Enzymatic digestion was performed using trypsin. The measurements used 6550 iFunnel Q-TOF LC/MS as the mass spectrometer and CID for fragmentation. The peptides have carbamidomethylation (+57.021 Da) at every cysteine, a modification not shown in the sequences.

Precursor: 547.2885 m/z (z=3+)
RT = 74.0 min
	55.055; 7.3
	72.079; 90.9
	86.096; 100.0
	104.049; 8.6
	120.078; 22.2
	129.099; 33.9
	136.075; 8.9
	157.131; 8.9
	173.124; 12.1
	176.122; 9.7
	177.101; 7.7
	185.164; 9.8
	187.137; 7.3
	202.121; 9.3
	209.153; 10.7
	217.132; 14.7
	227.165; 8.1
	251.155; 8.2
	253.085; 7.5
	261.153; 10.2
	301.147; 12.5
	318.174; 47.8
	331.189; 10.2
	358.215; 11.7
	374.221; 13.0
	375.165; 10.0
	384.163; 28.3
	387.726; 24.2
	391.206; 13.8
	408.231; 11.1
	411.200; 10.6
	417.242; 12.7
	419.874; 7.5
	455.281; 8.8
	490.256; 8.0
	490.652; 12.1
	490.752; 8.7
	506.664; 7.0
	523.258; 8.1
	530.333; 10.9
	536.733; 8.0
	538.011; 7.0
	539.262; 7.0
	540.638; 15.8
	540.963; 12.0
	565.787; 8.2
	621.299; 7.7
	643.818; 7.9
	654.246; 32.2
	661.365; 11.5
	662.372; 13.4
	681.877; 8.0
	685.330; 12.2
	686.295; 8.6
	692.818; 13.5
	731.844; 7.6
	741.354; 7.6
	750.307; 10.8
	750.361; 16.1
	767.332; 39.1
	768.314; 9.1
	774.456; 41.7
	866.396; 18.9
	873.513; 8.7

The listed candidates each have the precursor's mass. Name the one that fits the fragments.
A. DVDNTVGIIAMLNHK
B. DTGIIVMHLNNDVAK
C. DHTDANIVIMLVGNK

C

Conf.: 99%
Matched peaks:
72.079  V immonium
86.096  L/I immonium
261.153  y2
301.147  y3-NH3
318.174  y3
331.189  y6 2+
358.215  internal IML
375.165  b7-H2O 2+
384.163  b7 2+
387.726  y7 2+
417.242  y4
530.333  y5
654.246  b6
661.365  y6
750.307  b7-NH3
767.332  b7
774.456  y7
866.396  b8
873.513  y8